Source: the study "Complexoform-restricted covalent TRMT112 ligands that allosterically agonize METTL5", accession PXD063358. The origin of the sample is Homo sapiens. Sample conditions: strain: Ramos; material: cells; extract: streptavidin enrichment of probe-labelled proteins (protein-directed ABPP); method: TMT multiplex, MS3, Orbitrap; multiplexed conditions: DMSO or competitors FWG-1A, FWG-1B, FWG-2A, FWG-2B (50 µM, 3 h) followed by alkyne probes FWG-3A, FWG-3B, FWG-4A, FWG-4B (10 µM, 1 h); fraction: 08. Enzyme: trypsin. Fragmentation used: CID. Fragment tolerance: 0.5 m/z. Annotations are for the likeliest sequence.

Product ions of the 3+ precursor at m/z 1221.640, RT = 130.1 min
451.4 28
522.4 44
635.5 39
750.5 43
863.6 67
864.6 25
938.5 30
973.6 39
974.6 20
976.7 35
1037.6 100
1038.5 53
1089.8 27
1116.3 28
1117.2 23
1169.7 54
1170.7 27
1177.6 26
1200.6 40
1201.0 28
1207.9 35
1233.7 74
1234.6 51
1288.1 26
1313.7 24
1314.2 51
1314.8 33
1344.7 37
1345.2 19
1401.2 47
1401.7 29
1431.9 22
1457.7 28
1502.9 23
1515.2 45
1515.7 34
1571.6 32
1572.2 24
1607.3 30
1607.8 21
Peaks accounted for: 451.4 = y1 | 522.4 = y2 | 635.5 = y3 | 750.5 = y4 | 863.6 = y5 | 864.6 = y5 isotope | 938.5 = b5 | 976.7 = y6 | 1037.6 = b6 | 1038.5 = b6 isotope | 1089.8 = y7 | 1116.3 = b18^2+ | 1233.7 = b8 | 1234.6 = b8 isotope | 1313.7 = y22^2+ or b9-NH3 | 1401.2 = b23^2+ | 1431.9 = y10 | 1457.7 = b24^2+ | 1502.9 = y11 | 1515.2 = b25^2+ | 1571.6 = b26^2+ | 1607.3 = b27^2+
Assignment: (+304.21)-M(+15.99)ADHYVPVPGGPNNNNYANVELILDIAK(+304.21)
Reliability: 0.90
Share of listed intensity explained: 61%
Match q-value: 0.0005
Protein: Acetyl-CoA carboxylase 1 (ACACA, Q13085)
Location: 171-198
Taxon: Homo sapiens
Neutral mass: 3661.898 Da
Residues whose order the peaks leave open: M1-Y5, P7-V8, P9-Y17, N19-E21